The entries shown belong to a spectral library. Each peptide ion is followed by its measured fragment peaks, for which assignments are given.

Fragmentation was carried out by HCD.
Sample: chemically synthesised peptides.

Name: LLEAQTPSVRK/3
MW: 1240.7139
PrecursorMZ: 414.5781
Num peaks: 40
173.092 53
183.076 66
199.108 58 int TP
199.180 699 a2
200.103 79 int AQ
215.139 77 int LE-CO
227.175 212 b2
243.134 128 int LE
293.687 120 y5²⁺
301.150 42 int AQT
311.134 168 int EAQ-H2O
314.170 42 int LEA
329.145 95 int EAQ
332.676 39
344.211 47 y6²⁺
369.224 92
381.201 51
390.723 52
399.234 85 y7-H2O²⁺
399.729 123 y7-NH3²⁺
408.240 73 y7²⁺
412.182 83
430.192 38 int EAQT
434.752 74 y8-H2O²⁺
443.758 226 y8²⁺
458.272 90
489.315 92 y4
490.265 108
490.766 133
499.274 435 y9-H2O²⁺
508.280 523 y9²⁺
508.794 543
555.816 57 y10-H2O²⁺
556.317 69 y10-H2O²⁺ M+1
564.821 334 y10²⁺
573.323 46
586.367 999 y5
687.414 335 y6
815.472 114 y7
886.507 113 y8
Confidence: firm, 99%